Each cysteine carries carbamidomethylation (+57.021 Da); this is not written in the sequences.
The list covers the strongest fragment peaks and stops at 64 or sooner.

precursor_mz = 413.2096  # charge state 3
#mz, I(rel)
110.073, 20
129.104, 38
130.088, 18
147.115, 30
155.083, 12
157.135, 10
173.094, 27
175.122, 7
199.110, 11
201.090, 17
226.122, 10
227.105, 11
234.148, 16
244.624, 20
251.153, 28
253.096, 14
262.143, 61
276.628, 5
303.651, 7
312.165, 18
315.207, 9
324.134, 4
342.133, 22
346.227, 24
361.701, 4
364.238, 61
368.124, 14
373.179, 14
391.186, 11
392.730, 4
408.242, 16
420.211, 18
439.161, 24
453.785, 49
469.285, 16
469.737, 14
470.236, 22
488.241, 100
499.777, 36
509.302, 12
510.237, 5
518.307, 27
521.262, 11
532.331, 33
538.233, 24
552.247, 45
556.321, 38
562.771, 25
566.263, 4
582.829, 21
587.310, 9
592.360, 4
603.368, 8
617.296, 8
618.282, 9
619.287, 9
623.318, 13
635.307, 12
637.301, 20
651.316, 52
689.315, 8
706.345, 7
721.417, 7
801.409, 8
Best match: LADHDVVPEDK
Probability correct: 99%
Elemental formula: C53H84N14O20
Calculated monoisotopic mass: 1236.5986 Da
Precursor mass error: +6.7 ppm
Intensity explained: 44%
Bonds covered: 9 of 10
Source protein: Autoimmune regulator (AIRE, O43918)
Residues: 32-42
Precursor neutral mass: 1236.607 Da
Residues whose order the peaks leave open: A2-D3
Ions assigned: 488.241 [y4] | 262.143 [y2] | 651.316 [b6] | 552.247 [b5] | 129.104 [y1-H2O] | 147.115 [y1] | 562.771 [y10++] | 439.161 [internal ADHD] | 342.133 [internal PED] | 110.073 [Imm-H] | 244.624 [y4++] | 130.088 [y1-NH3] | 373.179 [y3-H2O] | 368.124 [internal DHD] | 469.737 [y8++] | 623.318 [a6] | 391.186 [y3] | 157.135 [a2] | 587.310 [y5] | 801.409 [y7] | 276.628 [b5++] | 324.134 [internal ADH]

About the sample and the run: The sample was obtained from Homo sapiens. The fragments were produced by HCD.